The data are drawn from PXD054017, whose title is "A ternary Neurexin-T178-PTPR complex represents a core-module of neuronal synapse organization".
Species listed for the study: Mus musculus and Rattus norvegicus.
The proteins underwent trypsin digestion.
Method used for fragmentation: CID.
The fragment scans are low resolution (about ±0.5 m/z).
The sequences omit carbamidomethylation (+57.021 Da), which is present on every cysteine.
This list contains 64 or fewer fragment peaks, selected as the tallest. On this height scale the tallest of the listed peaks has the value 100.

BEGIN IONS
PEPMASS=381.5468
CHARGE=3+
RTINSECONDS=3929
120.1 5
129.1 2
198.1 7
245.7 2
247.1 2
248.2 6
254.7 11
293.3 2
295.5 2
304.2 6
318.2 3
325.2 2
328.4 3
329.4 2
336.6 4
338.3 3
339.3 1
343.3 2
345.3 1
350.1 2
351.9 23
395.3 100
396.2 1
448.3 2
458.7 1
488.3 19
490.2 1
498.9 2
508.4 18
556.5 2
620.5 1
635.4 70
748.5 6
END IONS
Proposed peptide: KLMDFLFTK, 99%
Mass error: -1.7 ppm | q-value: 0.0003 | Stretches of unproven order: K1-D4, T8-K9
Fragment ions: 395.3 y3+, 635.4 b5+, 488.3 b4+, 508.4 y4+, 254.7 y4++, 198.1 y3++, 748.5 b6+, 248.2 y2+, 120.1 imm F, 318.2 b5++, 328.4 y5++, 448.3 b7++, 129.1 y1-H2O+, 396.2 y3+ isotope